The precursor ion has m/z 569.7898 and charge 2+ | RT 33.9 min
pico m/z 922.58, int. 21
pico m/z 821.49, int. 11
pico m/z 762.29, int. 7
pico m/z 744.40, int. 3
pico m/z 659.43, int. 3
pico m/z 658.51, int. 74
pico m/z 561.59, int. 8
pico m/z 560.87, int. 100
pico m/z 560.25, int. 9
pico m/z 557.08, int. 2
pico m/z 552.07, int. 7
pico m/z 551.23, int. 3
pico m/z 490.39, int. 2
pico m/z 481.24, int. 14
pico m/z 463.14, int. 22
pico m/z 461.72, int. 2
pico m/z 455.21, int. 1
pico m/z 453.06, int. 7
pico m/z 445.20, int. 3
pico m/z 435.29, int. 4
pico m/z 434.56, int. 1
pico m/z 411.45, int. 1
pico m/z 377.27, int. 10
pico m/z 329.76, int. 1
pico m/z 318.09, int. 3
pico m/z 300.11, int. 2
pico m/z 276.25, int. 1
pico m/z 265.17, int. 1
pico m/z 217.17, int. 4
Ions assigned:
  276.25 y2 +TR
  377.27 y3 +T
  490.39 y4 +I
  658.51 y6 +PA
  821.49 y7 +Y
  922.58 y8 +T
  461.72 y8^2
  217.17 b2 +TD
  318.09 b3 +T
  481.24 b4 +Y
  762.29 b7 +PAI
  300.11 b3-H2O
  463.14 b4-H2O
  560.25 b5-H2O
  744.40 b7-H2O
  560.87 parent-H2O^2
  659.43 y6+i
First choice: TDTYPAITTR
Confidence: firm
Elemental formula: C49H79N13O18
Calculated monoisotopic mass: 1137.5666 Da
Error: -1.4 ppm
Intensity explained: 88%
Bonds covered: 6 of 9
Precursor neutral mass: 1137.565 Da
Residues the ladder does not order: T1-D2, P5-A6, T9-R10

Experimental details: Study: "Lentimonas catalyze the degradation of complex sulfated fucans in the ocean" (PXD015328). The study examines how the marine verrucomicrobium Lentimonas sp. CC4 degrades complex sulfated fucans from brown algae using a large plasmid carrying many glycoside hydrolases and sulfatases. Proteomes were compared across cultures grown in minimal medium on different carbon sources (iota-carrageenan, galactose, fucose, and sulfated fucans from two algae), in triplicate. Conditions of this sample: organism: Lentimonas sp; material: cells; extract: soluble proteins, in-gel tryptic digest. Digest: trypsin. The instrument in this experiment was LTQ Orbitrap; ions were fragmented by CID. The fragment scans are low resolution (about ±0.5 m/z).